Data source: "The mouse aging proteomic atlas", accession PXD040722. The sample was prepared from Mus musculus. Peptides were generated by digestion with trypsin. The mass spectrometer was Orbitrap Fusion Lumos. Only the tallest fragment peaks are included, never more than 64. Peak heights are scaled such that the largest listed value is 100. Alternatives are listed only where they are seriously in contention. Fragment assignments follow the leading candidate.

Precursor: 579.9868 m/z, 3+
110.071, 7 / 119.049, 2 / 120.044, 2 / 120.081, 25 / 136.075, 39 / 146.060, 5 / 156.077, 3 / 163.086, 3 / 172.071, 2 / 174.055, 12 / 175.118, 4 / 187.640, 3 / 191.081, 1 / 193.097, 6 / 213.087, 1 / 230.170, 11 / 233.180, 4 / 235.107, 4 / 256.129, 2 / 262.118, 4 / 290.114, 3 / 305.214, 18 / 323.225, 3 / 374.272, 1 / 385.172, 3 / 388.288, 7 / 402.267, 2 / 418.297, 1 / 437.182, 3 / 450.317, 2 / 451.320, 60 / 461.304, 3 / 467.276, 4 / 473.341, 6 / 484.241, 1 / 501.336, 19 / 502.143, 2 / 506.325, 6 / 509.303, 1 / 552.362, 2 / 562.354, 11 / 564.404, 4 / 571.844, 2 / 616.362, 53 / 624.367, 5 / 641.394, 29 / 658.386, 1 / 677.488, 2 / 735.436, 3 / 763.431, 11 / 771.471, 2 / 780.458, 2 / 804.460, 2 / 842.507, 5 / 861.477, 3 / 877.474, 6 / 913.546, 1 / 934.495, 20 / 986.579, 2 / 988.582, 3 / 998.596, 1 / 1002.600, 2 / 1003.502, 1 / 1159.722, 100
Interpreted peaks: y1+ at 451.320, y2+ at 641.394, y3+ at 804.460, y4+ at 861.477, b1+ at 402.267, b2+ at 501.336, b3+ at 616.362, b4+ at 763.431, b5+ at 877.474, b6+ at 934.495, y2-NH3+ at 624.367, a1+ at 374.272, a2+ at 473.341, a4+ at 735.436, int(NG) at 172.071, int(FN) at 262.118, immonium F at 120.081, immonium Y at 136.075, tag ion at 305.214
Best candidate: (+304.21)-PVDFNGYW(+3.99)K(+304.21) [0.90]
Modifications: a TMTpro tag on the N-terminus, oxidation to kynurenine on W8 and a TMTpro tag on K9
Calculated mass: 1736.9383 Da
Precursor error: +0.2 ppm
Matched intensity: 55%
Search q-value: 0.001
Protein: Retinol-binding protein 1 (Rbp1, Q00915)
Protein positions: 2-10
Measured neutral mass: 1736.939 Da